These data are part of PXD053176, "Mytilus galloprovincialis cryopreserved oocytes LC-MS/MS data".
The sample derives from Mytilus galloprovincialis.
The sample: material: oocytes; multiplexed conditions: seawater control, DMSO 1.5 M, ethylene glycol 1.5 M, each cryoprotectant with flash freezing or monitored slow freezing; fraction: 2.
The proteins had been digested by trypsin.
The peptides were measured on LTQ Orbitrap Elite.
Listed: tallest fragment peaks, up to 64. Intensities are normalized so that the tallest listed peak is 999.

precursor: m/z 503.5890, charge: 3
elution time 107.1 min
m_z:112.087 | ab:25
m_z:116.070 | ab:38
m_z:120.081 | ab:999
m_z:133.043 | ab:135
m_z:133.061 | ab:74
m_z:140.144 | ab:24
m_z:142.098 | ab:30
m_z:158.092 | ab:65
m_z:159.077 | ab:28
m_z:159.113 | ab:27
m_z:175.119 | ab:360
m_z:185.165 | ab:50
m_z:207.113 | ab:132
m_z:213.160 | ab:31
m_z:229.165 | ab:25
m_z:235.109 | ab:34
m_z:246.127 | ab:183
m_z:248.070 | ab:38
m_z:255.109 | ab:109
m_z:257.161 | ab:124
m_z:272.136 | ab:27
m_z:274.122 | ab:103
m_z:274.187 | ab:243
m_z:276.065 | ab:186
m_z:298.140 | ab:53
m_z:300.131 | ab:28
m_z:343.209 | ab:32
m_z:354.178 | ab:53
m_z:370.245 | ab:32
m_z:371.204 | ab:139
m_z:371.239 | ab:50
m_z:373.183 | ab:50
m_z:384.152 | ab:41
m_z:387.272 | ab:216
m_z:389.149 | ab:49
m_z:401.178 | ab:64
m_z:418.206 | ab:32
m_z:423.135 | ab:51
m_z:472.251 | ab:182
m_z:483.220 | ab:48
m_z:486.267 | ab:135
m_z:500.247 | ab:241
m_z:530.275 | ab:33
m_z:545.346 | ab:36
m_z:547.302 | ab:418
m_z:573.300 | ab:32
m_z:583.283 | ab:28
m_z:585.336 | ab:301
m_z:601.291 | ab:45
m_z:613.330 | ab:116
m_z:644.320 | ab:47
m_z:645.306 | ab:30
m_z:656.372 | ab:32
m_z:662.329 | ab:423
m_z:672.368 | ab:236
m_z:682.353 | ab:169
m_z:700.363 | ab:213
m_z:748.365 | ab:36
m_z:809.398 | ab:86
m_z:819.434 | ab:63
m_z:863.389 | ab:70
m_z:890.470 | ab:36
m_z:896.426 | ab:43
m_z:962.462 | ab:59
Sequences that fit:
  VDRELSFDC(cam)LVR [secure]
Modifications: carbamidomethylation on C9; Observed mass: 1507.745 Da; Residues the ladder does not order: V1-R3
Peak labels:
112.087	R-NH3 immonium
120.081	F immonium
133.043	C(cam) immonium
158.092	y1-NH3
175.119	y1
185.165	internal-LV-CO
207.113	internal-SF-CO
213.160	internal-LV
235.109	internal-SF
246.127	internal-C(cam)L-CO
248.070	internal-DC(cam)-CO
257.161	y2-NH3
272.136	internal-DR
274.122	internal-C(cam)L
274.187	y2
276.065	internal-DC(cam)
343.209	a3
354.178	b3-NH3
370.245	y3-NH3
371.204	b3
387.272	y3
389.149	internal-DC(cam)L
401.178	internal-DRE
423.135	internal-FDC(cam)
472.251	a4
483.220	b4-NH3
486.267	internal-RELS
500.247	b4
530.275	y4-NH3
547.302	y4
585.336	a5
613.330	b5
644.320	y5-H2O
645.306	y5-NH3
662.329	y5
672.368	a6
682.353	b6-H2O
700.363	b6
809.398	y6
896.426	y7
962.462	b8